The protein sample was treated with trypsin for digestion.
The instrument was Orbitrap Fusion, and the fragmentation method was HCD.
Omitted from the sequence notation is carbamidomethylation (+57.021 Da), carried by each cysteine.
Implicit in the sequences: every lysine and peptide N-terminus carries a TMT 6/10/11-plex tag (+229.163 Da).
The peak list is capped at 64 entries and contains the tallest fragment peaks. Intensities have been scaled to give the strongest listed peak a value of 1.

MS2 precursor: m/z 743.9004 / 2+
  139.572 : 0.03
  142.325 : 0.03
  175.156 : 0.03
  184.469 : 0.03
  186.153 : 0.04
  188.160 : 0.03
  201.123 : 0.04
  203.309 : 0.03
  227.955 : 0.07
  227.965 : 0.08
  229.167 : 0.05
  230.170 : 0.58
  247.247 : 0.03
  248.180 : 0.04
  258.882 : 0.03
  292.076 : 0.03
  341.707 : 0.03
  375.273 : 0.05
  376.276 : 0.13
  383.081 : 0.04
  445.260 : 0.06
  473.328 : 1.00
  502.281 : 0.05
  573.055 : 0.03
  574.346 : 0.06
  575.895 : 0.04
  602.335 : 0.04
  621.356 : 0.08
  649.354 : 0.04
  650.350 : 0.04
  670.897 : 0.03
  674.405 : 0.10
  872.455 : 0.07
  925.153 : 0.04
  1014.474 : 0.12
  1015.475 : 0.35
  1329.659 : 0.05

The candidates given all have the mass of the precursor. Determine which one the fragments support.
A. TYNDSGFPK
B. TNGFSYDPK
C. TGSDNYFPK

Pick B, TNGFSYDPK.

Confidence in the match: near certain
Ion assignments:
473.328 → y2
230.170 → cleaved tag
376.276 → y1
1014.474 → b7
621.356 → a4
445.260 → b2
502.281 → b3
649.354 → b4